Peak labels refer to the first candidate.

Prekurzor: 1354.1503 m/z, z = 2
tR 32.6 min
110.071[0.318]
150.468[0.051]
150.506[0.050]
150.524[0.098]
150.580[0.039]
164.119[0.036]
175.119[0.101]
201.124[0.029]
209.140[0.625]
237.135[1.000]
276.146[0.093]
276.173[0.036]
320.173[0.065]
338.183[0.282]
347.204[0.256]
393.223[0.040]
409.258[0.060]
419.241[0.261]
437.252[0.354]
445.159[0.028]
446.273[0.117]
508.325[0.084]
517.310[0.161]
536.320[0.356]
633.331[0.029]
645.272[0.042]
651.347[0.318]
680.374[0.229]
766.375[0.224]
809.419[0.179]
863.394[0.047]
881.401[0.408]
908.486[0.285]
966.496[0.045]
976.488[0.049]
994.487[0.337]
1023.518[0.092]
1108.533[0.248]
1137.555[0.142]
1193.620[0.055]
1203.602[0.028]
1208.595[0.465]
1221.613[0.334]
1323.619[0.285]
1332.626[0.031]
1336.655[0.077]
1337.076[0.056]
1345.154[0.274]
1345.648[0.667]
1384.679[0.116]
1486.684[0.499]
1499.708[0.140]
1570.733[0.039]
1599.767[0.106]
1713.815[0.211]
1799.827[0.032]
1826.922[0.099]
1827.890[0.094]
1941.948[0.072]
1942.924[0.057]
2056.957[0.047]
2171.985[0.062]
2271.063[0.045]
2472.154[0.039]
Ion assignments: 175.119 y1 +R | 347.204 y3 +AT | 446.273 y4 +V | 517.310 y5 +A | 680.374 y6 +Y | 809.419 y7 +E | 908.486 y8 +V | 1023.518 y9 +D | 1137.555 y10 +N | 1208.595 y11 +A | 1323.619 y12 +D | 1486.684 y13 +Y | 1599.767 y14 +I | 1713.815 y15 +N | 2056.957 y18 +DDI | 2171.985 y19 +D | 2271.063 y20 +V | 237.135 b2 +HV | 338.183 b3 +T | 437.252 b4 +V | 536.320 b5 +V | 651.347 b6 +D | 766.375 b7 +D | 881.401 b8 +D | 994.487 b9 +I | 1108.533 b10 +N | 1221.613 b11 +I | 1384.679 b12 +Y | 1499.708 b13 +D | 1570.733 b14 +A | 1799.827 b16 +ND | 320.173 b3-H2O | 419.241 b4-H2O | 633.331 b6-H2O | 863.394 b8-H2O | 1203.602 b11-H2O | 209.140 a2 | 409.258 a4 | 508.325 a5 | 966.496 a9 | 1193.620 a11 | 1345.154 p-H2O^2 | 1345.648 p-NH3^2 | 201.124 VT internal | 445.159 VDDD internal | 110.071 imm. H
Peptide call: HVTVVDDDINIYDANDVEYAVATR (0.99)
Calculated mass: 2706.2773 Da | Precursor error: +3.2 ppm | Protein: Anhydromevalonate phosphate decarboxylase (MMP1288, Q6LXR1) | Taxon: Methanococcus maripaludis | Measured neutral mass: 2706.286 Da | Order taken from the database: H1-V2, A22-T23

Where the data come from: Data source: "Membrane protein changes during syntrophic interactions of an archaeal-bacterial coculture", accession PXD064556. The study covers Nitratidesulfovibrio vulgaris str. Hildenborough and Methanococcus maripaludis S2. Conditions of this sample: treatment: monoculture; material: whole cells; medium: CCMA medium, anaerobic, 37 °C; time: stationary phase. The proteins had been digested by trypsin. Tandem mass spectra were obtained on Orbitrap Exploris 480 by means of HCD fragmentation.